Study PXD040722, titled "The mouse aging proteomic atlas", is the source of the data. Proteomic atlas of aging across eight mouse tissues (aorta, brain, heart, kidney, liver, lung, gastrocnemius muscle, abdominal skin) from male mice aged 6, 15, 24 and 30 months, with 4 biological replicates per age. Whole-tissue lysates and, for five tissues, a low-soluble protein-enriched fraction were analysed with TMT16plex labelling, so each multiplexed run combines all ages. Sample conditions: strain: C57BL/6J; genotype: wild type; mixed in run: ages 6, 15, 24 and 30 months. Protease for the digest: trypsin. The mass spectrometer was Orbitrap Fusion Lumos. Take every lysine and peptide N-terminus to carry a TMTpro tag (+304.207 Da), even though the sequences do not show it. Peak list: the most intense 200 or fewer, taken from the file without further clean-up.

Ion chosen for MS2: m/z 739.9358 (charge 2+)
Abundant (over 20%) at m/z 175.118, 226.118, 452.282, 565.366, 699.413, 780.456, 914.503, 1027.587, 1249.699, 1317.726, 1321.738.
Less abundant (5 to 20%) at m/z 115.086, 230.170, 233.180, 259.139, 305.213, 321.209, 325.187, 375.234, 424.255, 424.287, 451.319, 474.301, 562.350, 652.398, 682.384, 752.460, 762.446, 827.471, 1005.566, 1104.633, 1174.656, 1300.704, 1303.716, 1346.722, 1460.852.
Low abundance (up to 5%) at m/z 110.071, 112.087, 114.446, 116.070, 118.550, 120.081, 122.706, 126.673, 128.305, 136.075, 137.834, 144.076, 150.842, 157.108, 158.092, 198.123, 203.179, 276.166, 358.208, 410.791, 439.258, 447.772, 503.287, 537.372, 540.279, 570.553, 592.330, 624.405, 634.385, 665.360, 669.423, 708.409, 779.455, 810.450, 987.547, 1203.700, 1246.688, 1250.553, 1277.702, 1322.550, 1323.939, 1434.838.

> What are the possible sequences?
FLSQPQVVTR (firm, 99%)

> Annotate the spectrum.
175.118	y(1)
276.166	y(2)
375.234	y(3)
474.301	y(4)
699.413	y(6)
827.471	y(7)
914.503	y(8)
1027.587	y(9)
452.282	b(1)
565.366	b(2)
652.398	b(3)
780.456	b(4)
1005.566	b(6)
1104.633	b(7)
1203.700	b(8)
157.108	y(1)-H2O
158.092	y(1)-NH3
259.139	y(2)-NH3
358.208	y(3)-NH3
682.384	y(6)-NH3
810.450	y(7)-NH3
634.385	b(3)-H2O
762.446	b(4)-H2O
987.547	b(6)-H2O
424.287	a(1)
537.372	a(2)
624.405	a(3)
752.460	a(4)
198.123	int(QP-CO)
226.118	int(QP)
325.187	int(PQV)
424.255	int(PQVV)
112.087	R-NH3 immonium
120.081	F immonium
305.213	whole tag

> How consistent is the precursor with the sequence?
Error in ppm: -0.5 (calculated m/z 739.9362).

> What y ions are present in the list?
y1, y2, y3, y4, y6, y7, y8 and y9.

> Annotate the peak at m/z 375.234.
The ion observed at m/z 375.234 is y(3). It represents the last 3 residues (VTR), charge 1+.

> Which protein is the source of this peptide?
Synaptogyrin-2 (Syngr2, O55101), residues 20 to 29; the same sequence is also encoded elsewhere (other genes: 1).